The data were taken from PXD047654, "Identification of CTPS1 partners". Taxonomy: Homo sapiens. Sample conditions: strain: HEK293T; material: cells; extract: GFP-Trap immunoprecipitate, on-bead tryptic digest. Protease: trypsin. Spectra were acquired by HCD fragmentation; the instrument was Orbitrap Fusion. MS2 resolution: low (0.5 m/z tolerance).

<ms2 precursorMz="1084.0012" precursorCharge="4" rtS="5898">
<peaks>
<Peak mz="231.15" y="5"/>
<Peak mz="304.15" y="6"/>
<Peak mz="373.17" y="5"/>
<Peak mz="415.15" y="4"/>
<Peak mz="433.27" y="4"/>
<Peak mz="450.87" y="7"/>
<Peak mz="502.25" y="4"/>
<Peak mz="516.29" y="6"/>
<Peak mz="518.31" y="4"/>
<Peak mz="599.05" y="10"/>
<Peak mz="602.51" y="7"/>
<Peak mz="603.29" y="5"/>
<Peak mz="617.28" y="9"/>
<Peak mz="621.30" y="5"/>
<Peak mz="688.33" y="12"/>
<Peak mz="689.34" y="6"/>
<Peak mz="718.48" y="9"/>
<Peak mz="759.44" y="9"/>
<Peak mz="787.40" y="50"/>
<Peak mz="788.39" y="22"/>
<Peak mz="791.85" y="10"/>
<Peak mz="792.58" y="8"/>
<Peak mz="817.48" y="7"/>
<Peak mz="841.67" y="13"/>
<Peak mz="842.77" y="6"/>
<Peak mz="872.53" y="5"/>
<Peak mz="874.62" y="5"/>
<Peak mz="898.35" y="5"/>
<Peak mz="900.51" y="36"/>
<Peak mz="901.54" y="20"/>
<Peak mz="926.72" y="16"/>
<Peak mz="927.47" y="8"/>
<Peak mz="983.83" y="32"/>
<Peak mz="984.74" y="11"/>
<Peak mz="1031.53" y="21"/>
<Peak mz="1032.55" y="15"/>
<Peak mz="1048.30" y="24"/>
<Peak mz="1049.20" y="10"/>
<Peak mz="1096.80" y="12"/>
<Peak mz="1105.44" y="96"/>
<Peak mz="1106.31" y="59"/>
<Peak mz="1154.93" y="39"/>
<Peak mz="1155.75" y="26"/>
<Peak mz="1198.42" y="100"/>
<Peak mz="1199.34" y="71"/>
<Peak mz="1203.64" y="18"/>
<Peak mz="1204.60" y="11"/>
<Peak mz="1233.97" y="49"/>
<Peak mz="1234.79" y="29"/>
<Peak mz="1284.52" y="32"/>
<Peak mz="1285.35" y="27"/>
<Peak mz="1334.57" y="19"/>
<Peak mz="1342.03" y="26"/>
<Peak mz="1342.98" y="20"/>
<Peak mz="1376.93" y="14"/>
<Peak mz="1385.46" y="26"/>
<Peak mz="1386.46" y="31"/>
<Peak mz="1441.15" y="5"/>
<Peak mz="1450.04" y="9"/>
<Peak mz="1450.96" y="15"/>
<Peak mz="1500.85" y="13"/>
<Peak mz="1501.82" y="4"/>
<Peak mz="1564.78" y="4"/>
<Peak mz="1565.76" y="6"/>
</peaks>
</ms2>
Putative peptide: RTDEDAVLMDGMTESDTASVNENGLVTVADYISRAESQSR
Estimated confidence: 99%
Formula: C175H286N52O72S2
Theoretical neutral mass: 4331.9758 Da
Precursor mass error: -0.0 ppm
Matched intensity: 64%
Cleavages seen: 22 of 39
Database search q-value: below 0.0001
Source protein: RNA-binding protein FXR1 (FXR1, P51114)
Residues: 510-549
Species: Homo sapiens
Order not fixed by the main ion series: R1-E4, D10-G11, G24-L25, T27-D30, Y31-R40
Peaks accounted for: {"1198.42": "y22^2", "1105.44": "y20^2", "787.40": "b7", "1233.97": "y23^2", "1154.93": "y21^2", "900.51": "b8", "983.83": "y18^2", "1284.52": "y24^2", "1342.03": "y25^2", "1385.46": "y26^2", "1048.30": "y19^2", "788.39": "b7+i", "1031.53": "b9", "901.54": "b8+i", "1334.57": "b12", "1203.64": "b11", "926.72": "y17^2", "1032.55": "b9+i", "841.67": "y15^2", "688.33": "b6", "1204.60": "b11+i", "791.85": "y14^2", "599.05": "y10^2", "1450.04": "y27^2", "718.48": "b13^2", "759.44": "a7", "617.28": "b5", "602.51": "b11^2", "450.87": "b8^2", "689.34": "b6+i", "516.29": "b9^2", "872.53": "a8", "502.25": "b4"}